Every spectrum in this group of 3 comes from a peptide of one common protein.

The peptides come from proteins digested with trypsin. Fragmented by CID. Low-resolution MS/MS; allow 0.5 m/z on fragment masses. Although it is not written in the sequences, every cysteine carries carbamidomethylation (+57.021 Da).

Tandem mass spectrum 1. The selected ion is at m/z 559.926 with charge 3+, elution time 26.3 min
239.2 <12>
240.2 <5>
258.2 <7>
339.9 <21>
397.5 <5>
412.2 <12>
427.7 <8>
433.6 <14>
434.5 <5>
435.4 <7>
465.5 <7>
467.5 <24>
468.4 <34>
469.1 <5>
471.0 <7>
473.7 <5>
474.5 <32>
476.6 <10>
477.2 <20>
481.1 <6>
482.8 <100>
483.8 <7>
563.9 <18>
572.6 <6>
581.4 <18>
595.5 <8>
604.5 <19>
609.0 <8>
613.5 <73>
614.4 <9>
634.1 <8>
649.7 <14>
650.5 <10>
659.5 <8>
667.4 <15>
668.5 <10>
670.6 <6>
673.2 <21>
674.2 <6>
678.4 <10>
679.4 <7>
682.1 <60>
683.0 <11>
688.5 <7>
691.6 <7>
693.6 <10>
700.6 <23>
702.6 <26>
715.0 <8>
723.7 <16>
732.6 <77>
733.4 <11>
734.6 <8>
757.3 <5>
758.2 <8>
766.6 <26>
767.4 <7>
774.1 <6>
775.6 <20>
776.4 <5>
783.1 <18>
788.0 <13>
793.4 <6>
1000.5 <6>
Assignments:
412.2: y3
678.4: y5
339.9: y5(2+)
793.4: y6
471.0: y7(2+)
563.9: y9(2+)
613.5: y10(2+)
682.1: y11(2+)
732.6: y12(2+)
783.1: y13(2+)
667.4: b6
1000.5: b9
634.1: b11(2+)
702.6: b12(2+)
766.6: b13(2+)
258.2: y2-NH3
Suggested sequence: LTTHVDAM(+15.99)DHEHQK (confidence 99%)

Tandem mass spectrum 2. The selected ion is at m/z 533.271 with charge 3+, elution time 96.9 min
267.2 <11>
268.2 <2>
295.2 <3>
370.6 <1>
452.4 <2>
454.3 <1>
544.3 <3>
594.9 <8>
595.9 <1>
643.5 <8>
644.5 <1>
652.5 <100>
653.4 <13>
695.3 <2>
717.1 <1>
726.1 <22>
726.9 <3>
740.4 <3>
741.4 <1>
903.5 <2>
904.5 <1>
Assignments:
454.3: y4
653.4: y6
740.4: y7
903.5: y8
544.3: y10(2+)
594.9: y11(2+)
652.5: y12(2+)
726.1: y13(2+)
295.2: b2
695.3: b6
643.5: y12-H2O(2+)
267.2: a2 or y2-NH3
741.4: y7 iso1
904.5: y8 iso1
Suggested sequence: FFDTLAYSQAAVHK (confidence 99%)

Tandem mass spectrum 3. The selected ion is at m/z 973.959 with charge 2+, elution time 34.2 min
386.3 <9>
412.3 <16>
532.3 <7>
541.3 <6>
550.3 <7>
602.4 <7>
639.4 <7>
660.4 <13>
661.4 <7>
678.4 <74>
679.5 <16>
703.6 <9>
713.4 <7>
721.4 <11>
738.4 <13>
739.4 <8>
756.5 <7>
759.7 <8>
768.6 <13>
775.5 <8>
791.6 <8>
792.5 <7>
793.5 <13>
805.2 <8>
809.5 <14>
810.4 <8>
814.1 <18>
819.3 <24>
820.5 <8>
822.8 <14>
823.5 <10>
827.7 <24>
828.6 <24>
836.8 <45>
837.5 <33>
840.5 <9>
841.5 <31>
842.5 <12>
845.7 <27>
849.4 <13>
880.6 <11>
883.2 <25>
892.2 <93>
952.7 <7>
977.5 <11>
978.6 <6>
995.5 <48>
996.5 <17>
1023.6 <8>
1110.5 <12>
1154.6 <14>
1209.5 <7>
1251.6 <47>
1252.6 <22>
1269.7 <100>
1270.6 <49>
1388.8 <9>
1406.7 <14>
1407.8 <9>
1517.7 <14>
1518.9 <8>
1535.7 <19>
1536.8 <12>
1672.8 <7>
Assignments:
412.3: y3
541.3: y4
678.4: y5
793.5: y6
995.5: y8
1110.5: y9
1209.5: y10
738.4: b6
837.5: b7
952.7: b8
1023.6: b9
1154.6: b10
1269.7: b11
1406.7: b12
1535.7: b13
768.6: b13(2+)
1672.8: b14
836.8: b14(2+)
660.4: y5-H2O
775.5: y6-H2O
977.5: y8-H2O
721.4: b6-NH3
1251.6: b11-H2O
1388.8: b12-H2O
1517.7: b13-H2O
809.5: a7
679.5: y5 iso1
739.4: b6 iso1
978.6: y8-H2O iso1
996.5: y8 iso1
1270.6: b11 iso1
1407.8: b12 iso1
1518.9: b13-H2O iso1
1536.8: b13 iso1
Suggested sequence: ERLTTHVDAMDHEHQK (confidence 99%)

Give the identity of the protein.
Hemerythrin-like domain-containing protein (B9G79_01835, A0A1Z3N4Q9, Bdellovibrio bacteriovorus).

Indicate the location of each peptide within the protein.
ERLTTHVDAMDHEHQK (11-26), LTTHVDAMDHEHQK (13-26), FFDTLAYSQAAVHK (68-81).

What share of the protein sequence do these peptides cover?
Out of 136 residues, 30; that is 22%.